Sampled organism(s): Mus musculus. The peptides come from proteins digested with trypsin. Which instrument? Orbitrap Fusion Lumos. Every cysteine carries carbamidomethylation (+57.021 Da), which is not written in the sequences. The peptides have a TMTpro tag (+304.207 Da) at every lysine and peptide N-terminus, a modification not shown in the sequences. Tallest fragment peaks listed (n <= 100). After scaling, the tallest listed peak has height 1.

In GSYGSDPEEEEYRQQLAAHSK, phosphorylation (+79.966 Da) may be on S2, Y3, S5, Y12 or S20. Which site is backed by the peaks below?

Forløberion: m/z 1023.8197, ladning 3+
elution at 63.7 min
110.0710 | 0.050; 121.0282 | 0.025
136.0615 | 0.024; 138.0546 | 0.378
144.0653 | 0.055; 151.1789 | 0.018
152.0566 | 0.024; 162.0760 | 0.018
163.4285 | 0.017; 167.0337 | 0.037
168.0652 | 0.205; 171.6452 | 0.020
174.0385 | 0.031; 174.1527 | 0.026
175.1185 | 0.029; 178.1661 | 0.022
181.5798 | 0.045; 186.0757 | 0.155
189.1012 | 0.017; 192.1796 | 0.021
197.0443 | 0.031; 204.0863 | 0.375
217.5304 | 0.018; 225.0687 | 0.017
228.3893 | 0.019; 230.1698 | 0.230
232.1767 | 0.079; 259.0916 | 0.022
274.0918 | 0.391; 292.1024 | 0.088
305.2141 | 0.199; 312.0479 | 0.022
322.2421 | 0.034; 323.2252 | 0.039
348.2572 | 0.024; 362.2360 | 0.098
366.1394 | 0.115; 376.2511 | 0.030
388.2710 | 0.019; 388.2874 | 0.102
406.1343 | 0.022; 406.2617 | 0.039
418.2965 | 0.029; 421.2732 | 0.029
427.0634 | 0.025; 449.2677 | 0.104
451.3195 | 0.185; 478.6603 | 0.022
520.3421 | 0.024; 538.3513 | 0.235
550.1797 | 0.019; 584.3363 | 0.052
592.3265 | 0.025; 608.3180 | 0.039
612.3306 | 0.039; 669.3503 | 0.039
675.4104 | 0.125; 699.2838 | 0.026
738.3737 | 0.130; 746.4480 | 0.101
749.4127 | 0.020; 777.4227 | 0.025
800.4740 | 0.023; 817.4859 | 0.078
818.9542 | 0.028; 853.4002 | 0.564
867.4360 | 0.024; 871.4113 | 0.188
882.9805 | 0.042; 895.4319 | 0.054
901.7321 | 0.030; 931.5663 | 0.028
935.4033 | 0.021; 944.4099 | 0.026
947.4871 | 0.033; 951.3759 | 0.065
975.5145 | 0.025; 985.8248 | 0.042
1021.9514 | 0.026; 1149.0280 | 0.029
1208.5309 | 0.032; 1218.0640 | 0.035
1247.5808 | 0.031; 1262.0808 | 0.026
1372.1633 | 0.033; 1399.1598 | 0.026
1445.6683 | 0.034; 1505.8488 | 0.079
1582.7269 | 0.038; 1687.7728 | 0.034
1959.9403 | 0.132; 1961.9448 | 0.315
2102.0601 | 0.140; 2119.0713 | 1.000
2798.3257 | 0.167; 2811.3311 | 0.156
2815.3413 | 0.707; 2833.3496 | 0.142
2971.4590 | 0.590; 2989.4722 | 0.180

What is seen for b3 at 612.3306 and b4 at 669.3503 fits S5 and does not fit Y3. On the basis of b2 at 449.2677, b3 at 612.3306 and b4 at 669.3503, the site that fits is S5, not S2. ion(s): b6 at 951.3759, y10 at 1505.8488 and y15 at 2119.0713 | fits: S5 | does not fit: Y12. S5 bears the modification, and the peptide is GSYGS(+79.97)DPEEEEYRQQLAAHSK.

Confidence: confident, 99%
Fragment matches: 110.0710 -> immonium H; 305.2141 -> whole tag; 362.2360 -> b1; 421.2732 -> a2; 449.2677 -> b2; 451.3195 -> y1; 520.3421 -> y2-H2O; 538.3513 -> y2; 584.3363 -> a3; 612.3306 -> b3; 669.3503 -> b4; 675.4104 -> y3; 738.3737 -> b5-H3PO4; 746.4480 -> y4; 817.4859 -> y5; 853.4002 -> b6-H3PO4; 951.3759 -> b6; 1149.0280 -> b18-H3PO4++; 1208.5309 -> b9-H3PO4; 1505.8488 -> y10; 2102.0601 -> y15-NH3; 2119.0713 -> y15